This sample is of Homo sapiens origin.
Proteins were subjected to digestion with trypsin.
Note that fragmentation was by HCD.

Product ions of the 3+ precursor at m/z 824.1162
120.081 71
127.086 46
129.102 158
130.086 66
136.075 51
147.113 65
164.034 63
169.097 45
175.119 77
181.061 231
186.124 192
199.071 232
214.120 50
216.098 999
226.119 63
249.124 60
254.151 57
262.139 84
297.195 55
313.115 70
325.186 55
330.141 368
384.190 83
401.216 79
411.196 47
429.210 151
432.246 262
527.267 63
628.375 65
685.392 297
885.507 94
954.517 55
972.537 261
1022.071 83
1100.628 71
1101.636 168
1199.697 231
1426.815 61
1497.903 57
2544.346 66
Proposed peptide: SQNVMAAASIANIVKSSLGPVGLDK (confidence 0.99)
Elemental formula: C106H184N30O35S; Monoisotopic mass: 2469.3261 Da; Precursor error: +0.3 ppm; Protein's organism: Homo sapiens; Order not fixed by the main ion series: S1-Q2, M5-A11, N12-I13, S17-L18, P20-V21, G22-L23
Ion assignments:
ion	m/z
y1	147.113
y2	262.139
y4	432.246
y6	628.375
y7	685.392
y9	885.507
y10	972.537
y11	1100.628
y12	1199.697
y14	1426.815
b2	216.098
b3	330.141
b4	429.210
y1-H2O	129.102
y1-NH3	130.086
y10-H2O	954.517
b2-NH3	199.071
b3-NH3	313.115
b4-H2O	411.196
a4	401.216
int. NV-CO	186.124
int. NV	214.120
int. GPV	254.151